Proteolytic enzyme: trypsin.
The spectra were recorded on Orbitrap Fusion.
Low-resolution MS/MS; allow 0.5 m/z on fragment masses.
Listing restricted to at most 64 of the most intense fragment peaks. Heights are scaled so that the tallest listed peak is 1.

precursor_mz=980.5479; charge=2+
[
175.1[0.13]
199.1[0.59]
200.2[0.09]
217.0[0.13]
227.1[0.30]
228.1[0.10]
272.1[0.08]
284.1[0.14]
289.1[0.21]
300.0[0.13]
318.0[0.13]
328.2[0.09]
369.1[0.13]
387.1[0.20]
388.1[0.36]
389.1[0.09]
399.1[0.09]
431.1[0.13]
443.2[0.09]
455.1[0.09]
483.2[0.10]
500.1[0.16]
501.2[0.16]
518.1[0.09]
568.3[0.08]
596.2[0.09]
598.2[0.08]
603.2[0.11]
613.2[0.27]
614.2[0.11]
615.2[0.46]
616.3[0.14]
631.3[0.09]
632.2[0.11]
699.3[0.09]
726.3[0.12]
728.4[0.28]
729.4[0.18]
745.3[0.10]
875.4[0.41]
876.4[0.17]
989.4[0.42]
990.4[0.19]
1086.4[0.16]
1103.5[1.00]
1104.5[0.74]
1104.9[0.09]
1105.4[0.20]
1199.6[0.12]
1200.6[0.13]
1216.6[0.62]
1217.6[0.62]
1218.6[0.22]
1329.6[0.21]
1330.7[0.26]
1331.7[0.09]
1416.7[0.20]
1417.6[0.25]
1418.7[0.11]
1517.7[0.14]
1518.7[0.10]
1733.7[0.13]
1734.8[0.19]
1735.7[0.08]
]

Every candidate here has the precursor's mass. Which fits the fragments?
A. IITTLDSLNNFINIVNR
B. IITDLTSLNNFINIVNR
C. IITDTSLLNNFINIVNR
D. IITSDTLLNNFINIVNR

(C)
The number of matched b and y ions is 14 for A, 15 for B, 18 for C and 15 for D.

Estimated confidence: 0.99
Identified fragments:
ion	m/z
y1	175.1
y2	289.1
y3	388.1
y4	501.2
y5	615.2
y6	728.4
y7	875.4
y8	989.4
y9	1103.5
y10	1216.6
y11	1329.6
y12	1416.7
y13	1517.7
y15	1733.7
b2	227.1
b3	328.2
b4	443.2
b6	631.3
y2-NH3	272.1
y4-H2O	483.2
y5-NH3	598.2
y10-NH3	1199.6
b6-H2O	613.2
b7-H2O	726.3
a2	199.1
a3	300.0
a6	603.2
y3 iso1	389.1
b6-H2O iso1	614.2
y5 iso1	616.3
y7 iso1	876.4
y8 iso1	990.4
y9 iso1	1104.5
y13 iso1	1518.7